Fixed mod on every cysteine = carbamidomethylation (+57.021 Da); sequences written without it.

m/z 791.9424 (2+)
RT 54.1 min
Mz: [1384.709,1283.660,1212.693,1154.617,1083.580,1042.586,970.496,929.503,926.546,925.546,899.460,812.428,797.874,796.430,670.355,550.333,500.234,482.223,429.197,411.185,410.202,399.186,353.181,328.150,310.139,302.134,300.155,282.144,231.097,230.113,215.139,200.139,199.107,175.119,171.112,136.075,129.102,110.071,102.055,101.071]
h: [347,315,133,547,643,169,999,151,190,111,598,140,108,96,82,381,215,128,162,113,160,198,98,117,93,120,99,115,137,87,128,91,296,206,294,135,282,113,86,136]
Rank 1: ELQGLLNQVQALEK
Posterior probability: 0.60
Assignments:
* 101.07 = immonium Q
* 102.06 = a_1
* 129.10 = y_1-H2O
* 215.14 = a_2
* 353.18 = b_3-H2O
* 410.20 = b_4-H2O
* 411.19 = b_4-NH3
* 929.50 = y_8
* 1042.59 = y_9
* 1212.69 = y_11

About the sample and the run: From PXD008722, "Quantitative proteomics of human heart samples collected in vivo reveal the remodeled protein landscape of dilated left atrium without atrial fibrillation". Source organism: Homo sapiens. Digestion enzyme: trypsin. Fragment spectra were generated by HCD and measured on Q Exactive.